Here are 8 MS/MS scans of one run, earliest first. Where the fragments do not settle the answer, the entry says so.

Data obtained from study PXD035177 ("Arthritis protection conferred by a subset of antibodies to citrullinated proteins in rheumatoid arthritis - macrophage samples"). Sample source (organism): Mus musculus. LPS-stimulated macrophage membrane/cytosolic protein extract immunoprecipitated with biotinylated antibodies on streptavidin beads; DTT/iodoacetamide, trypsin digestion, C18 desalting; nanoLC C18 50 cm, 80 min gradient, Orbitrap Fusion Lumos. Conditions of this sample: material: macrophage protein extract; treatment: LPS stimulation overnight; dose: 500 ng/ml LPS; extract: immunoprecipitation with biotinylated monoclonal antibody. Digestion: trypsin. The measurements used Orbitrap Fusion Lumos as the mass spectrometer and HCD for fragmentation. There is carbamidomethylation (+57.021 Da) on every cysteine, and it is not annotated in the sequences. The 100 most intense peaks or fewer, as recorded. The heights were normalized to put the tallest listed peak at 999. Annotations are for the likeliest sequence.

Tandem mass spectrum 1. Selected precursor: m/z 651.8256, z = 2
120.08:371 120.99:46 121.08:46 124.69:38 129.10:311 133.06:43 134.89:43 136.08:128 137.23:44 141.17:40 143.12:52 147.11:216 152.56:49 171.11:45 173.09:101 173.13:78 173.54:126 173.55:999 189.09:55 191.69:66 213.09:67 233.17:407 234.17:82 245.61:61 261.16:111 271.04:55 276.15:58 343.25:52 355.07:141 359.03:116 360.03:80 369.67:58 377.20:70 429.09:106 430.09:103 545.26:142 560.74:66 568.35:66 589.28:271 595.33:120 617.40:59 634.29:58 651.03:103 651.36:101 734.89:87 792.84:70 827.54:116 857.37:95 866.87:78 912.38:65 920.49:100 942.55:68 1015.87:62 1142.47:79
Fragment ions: no ion series assigned
Proposed peptide: no reliable match
Neutral mass: 1301.637 Da

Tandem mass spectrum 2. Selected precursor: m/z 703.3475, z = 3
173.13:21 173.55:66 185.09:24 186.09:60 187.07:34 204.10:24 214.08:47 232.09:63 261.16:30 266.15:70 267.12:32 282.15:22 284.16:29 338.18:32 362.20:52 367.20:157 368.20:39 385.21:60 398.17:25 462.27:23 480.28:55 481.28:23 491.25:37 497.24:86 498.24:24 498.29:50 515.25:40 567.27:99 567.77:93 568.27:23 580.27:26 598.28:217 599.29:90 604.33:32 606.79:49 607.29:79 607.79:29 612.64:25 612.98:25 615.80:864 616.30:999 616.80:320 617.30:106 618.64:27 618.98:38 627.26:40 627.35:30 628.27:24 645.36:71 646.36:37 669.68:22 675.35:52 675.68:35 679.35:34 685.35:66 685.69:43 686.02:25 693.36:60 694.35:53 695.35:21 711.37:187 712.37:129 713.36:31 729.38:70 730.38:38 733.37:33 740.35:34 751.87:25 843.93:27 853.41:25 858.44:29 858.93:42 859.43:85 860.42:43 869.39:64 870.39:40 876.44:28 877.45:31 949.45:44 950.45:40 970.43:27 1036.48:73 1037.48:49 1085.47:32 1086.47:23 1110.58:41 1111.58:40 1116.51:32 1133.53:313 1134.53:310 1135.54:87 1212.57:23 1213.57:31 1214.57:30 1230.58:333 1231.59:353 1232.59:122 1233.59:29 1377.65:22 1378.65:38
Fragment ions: no ion series assigned
Proposed peptide: unknown
Neutral mass: 2107.021 Da

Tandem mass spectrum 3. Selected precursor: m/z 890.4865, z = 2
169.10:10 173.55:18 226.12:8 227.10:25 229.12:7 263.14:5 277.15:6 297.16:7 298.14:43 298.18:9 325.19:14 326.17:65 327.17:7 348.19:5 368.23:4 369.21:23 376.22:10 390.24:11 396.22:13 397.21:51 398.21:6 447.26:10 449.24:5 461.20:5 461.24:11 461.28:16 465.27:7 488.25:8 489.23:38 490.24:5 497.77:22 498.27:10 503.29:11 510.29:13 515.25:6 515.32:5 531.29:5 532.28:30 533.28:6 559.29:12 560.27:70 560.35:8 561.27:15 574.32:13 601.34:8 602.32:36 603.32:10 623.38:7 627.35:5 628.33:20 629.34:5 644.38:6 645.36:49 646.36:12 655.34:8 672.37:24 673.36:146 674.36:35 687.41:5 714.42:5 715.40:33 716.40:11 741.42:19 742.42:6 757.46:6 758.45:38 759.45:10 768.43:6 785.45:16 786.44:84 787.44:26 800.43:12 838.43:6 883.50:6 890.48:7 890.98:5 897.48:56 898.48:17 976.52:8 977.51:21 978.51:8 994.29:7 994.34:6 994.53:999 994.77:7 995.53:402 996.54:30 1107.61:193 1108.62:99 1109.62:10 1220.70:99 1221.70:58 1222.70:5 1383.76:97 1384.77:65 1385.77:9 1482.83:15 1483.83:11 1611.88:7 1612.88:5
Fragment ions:
169.10	b2
226.12	PQ internal
263.14	VY internal
277.15	YI internal
297.16	b3
298.14	PAE internal
325.19	PQV internal
368.23	a4
376.22	VYI internal
390.24	YIL internal
396.22	b4
449.24	y8^2
488.25	PQVY internal
497.77	y9^2
498.27	y9^2 isotope
503.29	y4
531.29	a5
559.29	b5
601.34	PQVYI internal
644.38	a6
655.34	b6-NH3
672.37	b6
714.42	PQVYIL internal
757.46	a7
768.43	b7-NH3
785.45	b7
800.43	y7
897.48	y8
898.48	y8 isotope
976.52	y9-H2O
977.51	y9-NH3
978.51	y9-NH3 isotope
994.53	y9
995.53	y9 isotope
996.54	y9 2nd isotope
1107.61	y10
1108.62	y10 isotope
1109.62	y10 2nd isotope
1220.70	y11
1221.70	y11 isotope
1222.70	y11 2nd isotope
1383.76	y12
1384.77	y12 isotope
1385.77	y12 2nd isotope
1482.83	y13
1483.83	y13 isotope
Proposed peptide: APQVYILPPPAEQLSR isolated at M+1, 90%
Elemental formula: C82H131N21O23
Theoretical neutral mass: 1777.9727 Da
Matched intensity: 70%
Neutral mass: 1778.958 Da (M+1 peak)

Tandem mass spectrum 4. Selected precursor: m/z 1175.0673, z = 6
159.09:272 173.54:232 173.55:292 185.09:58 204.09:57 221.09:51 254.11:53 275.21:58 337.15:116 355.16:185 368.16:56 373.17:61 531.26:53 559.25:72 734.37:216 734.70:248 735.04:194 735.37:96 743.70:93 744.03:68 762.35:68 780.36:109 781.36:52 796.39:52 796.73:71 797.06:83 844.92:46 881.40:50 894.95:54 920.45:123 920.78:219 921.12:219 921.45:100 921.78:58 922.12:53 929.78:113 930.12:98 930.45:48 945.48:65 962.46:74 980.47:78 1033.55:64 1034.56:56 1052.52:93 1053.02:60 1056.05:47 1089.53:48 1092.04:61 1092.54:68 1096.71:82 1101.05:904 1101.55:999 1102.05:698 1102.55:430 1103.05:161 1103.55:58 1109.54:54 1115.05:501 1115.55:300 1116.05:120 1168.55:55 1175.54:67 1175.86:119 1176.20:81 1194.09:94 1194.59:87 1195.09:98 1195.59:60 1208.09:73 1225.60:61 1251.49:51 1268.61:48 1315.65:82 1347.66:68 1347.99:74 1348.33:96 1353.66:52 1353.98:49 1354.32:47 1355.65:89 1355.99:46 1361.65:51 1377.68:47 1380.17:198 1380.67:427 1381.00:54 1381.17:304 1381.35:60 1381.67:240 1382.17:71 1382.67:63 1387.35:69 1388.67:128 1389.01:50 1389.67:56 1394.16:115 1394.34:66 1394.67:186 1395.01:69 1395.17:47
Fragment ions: no ion series assigned
Proposed peptide: unassigned
Neutral mass: 7044.360 Da

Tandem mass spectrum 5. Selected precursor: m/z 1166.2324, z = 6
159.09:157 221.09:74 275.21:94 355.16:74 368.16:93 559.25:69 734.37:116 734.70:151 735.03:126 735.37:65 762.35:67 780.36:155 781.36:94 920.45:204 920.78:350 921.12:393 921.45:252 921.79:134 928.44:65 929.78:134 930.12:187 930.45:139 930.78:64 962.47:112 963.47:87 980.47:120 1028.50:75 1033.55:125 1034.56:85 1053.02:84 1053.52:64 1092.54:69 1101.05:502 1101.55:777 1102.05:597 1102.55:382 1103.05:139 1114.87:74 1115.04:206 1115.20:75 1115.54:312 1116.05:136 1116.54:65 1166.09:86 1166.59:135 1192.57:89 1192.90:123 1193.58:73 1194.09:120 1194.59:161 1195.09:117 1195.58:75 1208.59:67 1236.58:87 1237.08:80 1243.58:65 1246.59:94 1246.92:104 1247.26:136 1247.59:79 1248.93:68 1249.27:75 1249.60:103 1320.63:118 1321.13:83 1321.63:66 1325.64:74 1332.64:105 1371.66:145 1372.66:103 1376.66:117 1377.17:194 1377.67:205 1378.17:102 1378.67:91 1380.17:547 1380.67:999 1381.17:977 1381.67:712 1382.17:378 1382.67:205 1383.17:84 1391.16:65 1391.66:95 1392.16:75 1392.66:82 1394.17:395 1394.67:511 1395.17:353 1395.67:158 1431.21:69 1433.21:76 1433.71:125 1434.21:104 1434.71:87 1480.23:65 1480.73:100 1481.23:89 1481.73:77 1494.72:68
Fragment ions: no ion series assigned
Proposed peptide: unknown
Neutral mass: 6991.351 Da

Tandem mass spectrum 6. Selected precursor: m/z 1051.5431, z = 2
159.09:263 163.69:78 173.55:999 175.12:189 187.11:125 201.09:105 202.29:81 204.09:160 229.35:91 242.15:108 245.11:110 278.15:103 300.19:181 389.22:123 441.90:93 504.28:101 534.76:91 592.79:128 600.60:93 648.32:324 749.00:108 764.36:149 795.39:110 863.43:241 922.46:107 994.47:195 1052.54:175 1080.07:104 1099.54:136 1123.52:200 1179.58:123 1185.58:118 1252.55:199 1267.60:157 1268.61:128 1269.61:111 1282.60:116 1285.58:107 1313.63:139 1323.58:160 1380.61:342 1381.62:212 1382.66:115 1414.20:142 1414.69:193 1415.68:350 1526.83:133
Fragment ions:
159.09	Imm-W
187.11	b2
278.15	y2
300.19	b3
648.32	y5
795.39	y6
Proposed peptide: SVLFQIFSQGLSFPSWMK, 90%
Elemental formula: C101H148N22O25S
Theoretical neutral mass: 2101.0707 Da
Matched intensity: 14%
Neutral mass: 2101.072 Da

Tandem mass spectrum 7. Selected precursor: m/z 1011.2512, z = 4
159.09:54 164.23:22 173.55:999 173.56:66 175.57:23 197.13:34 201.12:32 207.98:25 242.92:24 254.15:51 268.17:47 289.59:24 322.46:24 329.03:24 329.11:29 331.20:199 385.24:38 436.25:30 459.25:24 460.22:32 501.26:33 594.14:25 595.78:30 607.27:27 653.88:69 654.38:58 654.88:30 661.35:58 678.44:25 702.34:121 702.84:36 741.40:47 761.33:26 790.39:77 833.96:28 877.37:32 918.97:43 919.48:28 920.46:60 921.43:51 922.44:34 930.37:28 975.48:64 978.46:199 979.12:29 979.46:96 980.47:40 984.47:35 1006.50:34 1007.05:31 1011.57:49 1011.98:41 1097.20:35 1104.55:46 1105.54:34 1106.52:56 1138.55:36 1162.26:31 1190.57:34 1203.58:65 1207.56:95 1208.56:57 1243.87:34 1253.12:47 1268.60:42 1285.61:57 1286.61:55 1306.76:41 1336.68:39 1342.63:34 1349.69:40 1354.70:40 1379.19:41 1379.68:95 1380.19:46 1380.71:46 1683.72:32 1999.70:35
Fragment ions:
159.09	Imm-W
254.15	PGV internal
268.17	b3-H2O
331.20	y3
385.24	b4
459.25	y4
661.35	y6
702.34	y13^2
702.84	y13^2 isotope
741.40	b7-H2O
790.39	y7
921.43	y8
975.48	b9
978.46	y9
979.46	y9 isotope
980.47	y9 2nd isotope
1104.55	b10-H2O
1105.54	b10-H2O isotope
1106.52	y10
1207.56	y11
1208.56	y11 isotope
1285.61	b11
1286.61	b11 isotope
1379.19	y26^2
1379.68	y26^2 isotope
1380.19	y26^2 2nd isotope
Proposed peptide: ATLVCTITDFYPGVVTVDWKVDGTPVTQGMETTQPSK, 90%
Elemental formula: C179H281N43O59S2
Theoretical neutral mass: 4040.9751 Da
Matched intensity: 39%
Neutral mass: 4040.976 Da

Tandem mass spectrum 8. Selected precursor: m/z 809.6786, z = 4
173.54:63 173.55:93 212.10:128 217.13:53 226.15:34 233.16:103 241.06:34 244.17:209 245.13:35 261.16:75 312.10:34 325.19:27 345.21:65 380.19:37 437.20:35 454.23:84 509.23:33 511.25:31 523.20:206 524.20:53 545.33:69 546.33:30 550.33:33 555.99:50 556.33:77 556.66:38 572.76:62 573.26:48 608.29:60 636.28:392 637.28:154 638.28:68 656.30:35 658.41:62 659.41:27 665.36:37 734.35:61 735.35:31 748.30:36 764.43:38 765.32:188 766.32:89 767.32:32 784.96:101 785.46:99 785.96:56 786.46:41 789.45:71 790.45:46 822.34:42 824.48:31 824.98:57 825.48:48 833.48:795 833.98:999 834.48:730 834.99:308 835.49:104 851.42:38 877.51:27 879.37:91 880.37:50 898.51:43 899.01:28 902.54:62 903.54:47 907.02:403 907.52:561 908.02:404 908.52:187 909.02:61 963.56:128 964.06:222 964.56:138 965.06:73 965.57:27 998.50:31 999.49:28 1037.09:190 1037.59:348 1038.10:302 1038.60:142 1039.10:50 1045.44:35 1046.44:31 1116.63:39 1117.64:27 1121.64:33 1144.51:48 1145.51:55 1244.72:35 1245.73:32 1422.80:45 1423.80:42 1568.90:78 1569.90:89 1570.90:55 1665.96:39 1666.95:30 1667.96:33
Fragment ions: no ion series assigned
Proposed peptide: unidentified
Neutral mass: 3234.685 Da